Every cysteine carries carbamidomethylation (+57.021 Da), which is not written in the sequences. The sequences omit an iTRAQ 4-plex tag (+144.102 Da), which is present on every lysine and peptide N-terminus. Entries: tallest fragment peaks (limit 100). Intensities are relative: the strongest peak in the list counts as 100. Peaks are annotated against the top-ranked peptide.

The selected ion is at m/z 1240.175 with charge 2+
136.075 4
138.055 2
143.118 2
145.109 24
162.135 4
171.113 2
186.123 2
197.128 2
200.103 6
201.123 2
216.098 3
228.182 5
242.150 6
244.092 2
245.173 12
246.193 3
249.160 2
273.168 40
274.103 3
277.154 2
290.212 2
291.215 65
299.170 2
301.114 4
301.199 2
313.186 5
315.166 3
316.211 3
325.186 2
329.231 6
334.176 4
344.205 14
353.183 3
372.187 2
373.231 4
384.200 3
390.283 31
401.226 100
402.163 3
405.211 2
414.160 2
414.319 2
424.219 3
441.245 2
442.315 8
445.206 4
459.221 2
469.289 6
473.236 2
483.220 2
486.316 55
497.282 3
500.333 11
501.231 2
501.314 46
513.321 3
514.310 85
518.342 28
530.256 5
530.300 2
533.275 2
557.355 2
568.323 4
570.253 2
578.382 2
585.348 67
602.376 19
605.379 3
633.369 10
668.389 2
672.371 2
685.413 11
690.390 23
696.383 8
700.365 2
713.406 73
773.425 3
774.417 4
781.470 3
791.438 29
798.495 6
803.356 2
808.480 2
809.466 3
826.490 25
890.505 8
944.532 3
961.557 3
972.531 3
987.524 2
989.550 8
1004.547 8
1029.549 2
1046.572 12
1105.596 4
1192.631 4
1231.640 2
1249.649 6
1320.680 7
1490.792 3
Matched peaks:
ion	m/z
y1 +K	291.215
y2 +V	390.283
y3 +Q	518.342
y4 +D	633.369
y5 +G	690.390
y6 +T	791.438
y7 +V	890.505
y8 +N	1004.547
y9 +T	1105.596
y10 +S	1192.631
y11 +G	1249.649
y12 +A	1320.680
y14 +GI	1490.792
b1 +Q	273.168
b2 +A	344.205
b3 +G	401.226
b4 +I	514.310
b5 +A	585.348
b6 +Q	713.406
b7 +L	826.490
b8 +Y	989.550
b9 +G	1046.572
y3-H2O	500.333
y3-NH3	501.314
y6-H2O	773.425
y6-NH3	774.417
y8-NH3	987.524
b3-NH3	384.200
b4-NH3	497.282
b5-NH3	568.323
b6-NH3	696.383
b7-H2O	808.480
b7-NH3	809.466
b8-NH3	972.531
b9-NH3	1029.549
a1	245.173
a2	316.211
a3	373.231
a4	486.316
a5	557.355
a6	685.413
a7	798.495
a8	961.557
int(GI-CO)	143.118
int(GI)	171.113
int(AQ)	200.103
int(VT)	201.123
int(TN)	216.098
int(QL)	242.150
int(DQ)	244.092
int(LY-CO)	249.160
int(TGD)	274.103
int(LY)	277.154
int(GIAG)	299.170
int(GDQ)	301.114
int(IAQ)	313.186
int(TNV)	315.166
int(LYG)	334.176
int(NVTG)	372.187
int(TGDQ)	402.163
int(QLY)	405.211
immonium Y	136.075
intact tag	145.109
Proposed peptide: QAGIAQLYGIAGSTNVTGDQVK (99%)
Mods: only the fixed ones | Share of listed intensity explained: 88% | Backbone bonds with an ion: 21 of 21 | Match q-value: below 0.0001 | Protein match: Fructose-1,6-bisphosphatase 1 (Fbp1, Q9QXD6) | Precursor neutral mass: 2478.335 Da

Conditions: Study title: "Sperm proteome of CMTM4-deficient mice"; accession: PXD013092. Sample source (organism): Mus musculus. The sample: material: sperm; itraq mix: Cmtm4 knockout and wild type. Protease for the digest: trypsin. MS used: Q Exactive.